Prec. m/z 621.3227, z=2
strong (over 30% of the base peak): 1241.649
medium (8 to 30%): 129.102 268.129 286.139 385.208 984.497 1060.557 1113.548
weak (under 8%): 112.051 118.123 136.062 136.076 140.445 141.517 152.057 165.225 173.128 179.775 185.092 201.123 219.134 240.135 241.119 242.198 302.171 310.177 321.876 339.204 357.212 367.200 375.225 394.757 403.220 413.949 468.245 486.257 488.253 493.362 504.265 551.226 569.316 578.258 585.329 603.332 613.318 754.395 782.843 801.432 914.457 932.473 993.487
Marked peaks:
| m/z | ion |
|---|---|
| 310.18 | y2 +KY |
| 569.32 | y4 +KM |
| 754.40 | y6 +GQ |
| 984.50 | y8 +MV |
| 1113.55 | y9 +E |
| 488.25 | b4 |
| 801.43 | b7 +GQK |
| 932.47 | b8 +M |
| 240.14 | b2-H2O |
| 241.12 | b2-NH3 |
| 914.46 | b8-H2O |
| 1241.65 | precursor |
| 136.08 | imm Y |
Leading candidate: KEMVGQKMKY
Chance of being right: 98%
Chemical formula: C54H92N14O15S2 | Calculated mass: 1240.6308 Da | Intensity explained: 45% | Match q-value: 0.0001 | Source protein: Phospholipase A and acyltransferase 4 (PLAAT4, Q9UL19) | Location: 97-106 | Stretches of unproven order: M3-V4, G5-Q6, K9-Y10

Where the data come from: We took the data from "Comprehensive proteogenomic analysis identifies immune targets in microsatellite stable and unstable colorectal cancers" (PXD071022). The sample was sourced from Homo sapiens. Conditions of this sample: material: primary tumor tissue (sigmoid colon); clinical group: colon adenocarcinoma; extract: HLA class I peptides (W6/32 immunoprecipitation). These are peptides measured without any protease digest. Instrument | Orbitrap Ascend.